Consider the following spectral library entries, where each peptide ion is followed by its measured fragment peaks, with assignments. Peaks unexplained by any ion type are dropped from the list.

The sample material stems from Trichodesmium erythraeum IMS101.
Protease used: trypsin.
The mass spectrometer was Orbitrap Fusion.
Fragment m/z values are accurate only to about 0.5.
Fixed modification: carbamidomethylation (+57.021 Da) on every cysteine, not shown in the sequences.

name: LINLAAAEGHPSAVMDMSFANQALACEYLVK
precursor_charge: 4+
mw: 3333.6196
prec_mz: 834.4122
x: [147.05,199.17,227.14,228.13,246.14,341.21,359.26,426.27,454.26,522.34,525.29,793.33,796.39,811.39,812.40,882.43,883.46,995.46,996.45,1005.48,1066.45,1067.48]
intensity: [20.5,94.1,43.4,45.6,15.0,95.9,18.7,15.1,31.5,29.6,15.6,14.6,22.0,47.9,27.9,100.0,54.5,82.9,54.5,21.0,80.7,66.7]
label: ["y1","a2","b2","y2-H2O","y2","b3","y3","a4","b4","y4","b5","y6-H2O","b8","y6","y6 isotope","y7","y7 isotope","y8","y8 isotope","b20-NH3++ or b20-H2O++","y9","y9 isotope"]
Match probability: 99%

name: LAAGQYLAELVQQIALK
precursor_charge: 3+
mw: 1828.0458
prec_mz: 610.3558
x: [136.04,147.15,185.15,331.22,423.22,424.25,441.18,444.27,555.31,572.32,604.29,605.25,683.35,693.33,700.33,701.40,717.41,785.45,788.37,799.40]
intensity: [68.0,33.3,61.3,29.8,33.6,100.0,63.8,49.0,36.9,50.4,75.7,34.8,42.1,34.0,90.7,43.5,31.9,42.6,29.0,56.3]
label: ["immonium Y","y1","b2","y3","b5-H2O","b5-NH3","b5","y4","y5-NH3","y5","b6","b6 isotope","y6-NH3","b13++","y6","y6 isotope","b7","b15++","b8","y7"]
Match probability: 99%

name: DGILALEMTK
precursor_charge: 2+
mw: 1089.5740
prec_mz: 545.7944
x: [129.16,145.15,147.21,173.07,230.21,248.23,258.20,286.14,361.19,379.22,380.20,399.25,442.24,470.30,490.23,508.23,509.23,621.32,622.32,674.34,692.39,693.37,787.41,805.45,806.39]
intensity: [5.1,3.3,8.9,8.1,5.4,22.6,15.3,45.4,4.1,33.6,5.5,7.3,4.3,3.0,8.6,24.5,5.8,41.7,11.5,3.0,82.4,27.3,5.4,100.0,44.7]
label: ["y1-H2O","a2","y1","b2","y2-H2O","y2","a3","b3","y3-H2O","y3","y3 isotope","b4","a5","b5","y4-H2O","y4","y4 isotope","y5","y5 isotope","y6-H2O","y6","y6 isotope","y7-H2O","y7","y7 isotope"]
Match probability: 99%

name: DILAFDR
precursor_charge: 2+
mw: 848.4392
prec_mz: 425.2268
x: [158.04,175.10,201.09,229.04,273.14,290.09,416.14,420.12,421.16,437.20,508.18,509.20,604.30,621.33,622.34]
intensity: [10.2,33.4,100.0,18.6,9.1,4.6,24.9,8.7,3.4,15.9,35.9,16.1,4.9,59.1,32.0]
label: ["y1-NH3","y1","a2","b2","y2-NH3","y2","prec-H2O++","y3-NH3","y3-NH3 isotope","y3","y4","y4 isotope","y5-NH3","y5","y5 isotope"]
Match probability: 99%

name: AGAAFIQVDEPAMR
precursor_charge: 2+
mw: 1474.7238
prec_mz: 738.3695
x: [129.18,175.21,200.20,243.25,271.23,289.22,390.27,418.23,419.26,457.26,458.27,464.24,474.30,475.27,503.31,531.34,585.29,603.32,604.30,718.36,719.34,817.40,818.40,927.47,928.43,929.40,945.46,946.42,1058.52,1059.50,1205.56,1206.56,1276.59]
intensity: [5.2,12.3,45.1,16.9,31.8,3.7,28.4,31.8,5.6,16.1,6.1,4.5,70.8,13.6,7.0,7.3,13.0,89.0,19.9,51.9,14.7,64.7,21.4,18.6,29.4,9.7,100.0,38.1,89.5,38.8,37.6,22.1,4.3]
label: ["b2","y1","b3","a4","b4","y2-NH3","a5","b5","b5 isotope","y4-NH3","y4-NH3 isotope","y8-H2O++","y4","y4 isotope","a6","b6","y5-H2O","y5","y5 isotope","y6","y6 isotope","y7","y7 isotope","y8-H2O","y8-NH3","y8-NH3 isotope","y8","y8 isotope","y9","y9 isotope","y10","y10 isotope","y11"]
Match probability: 99%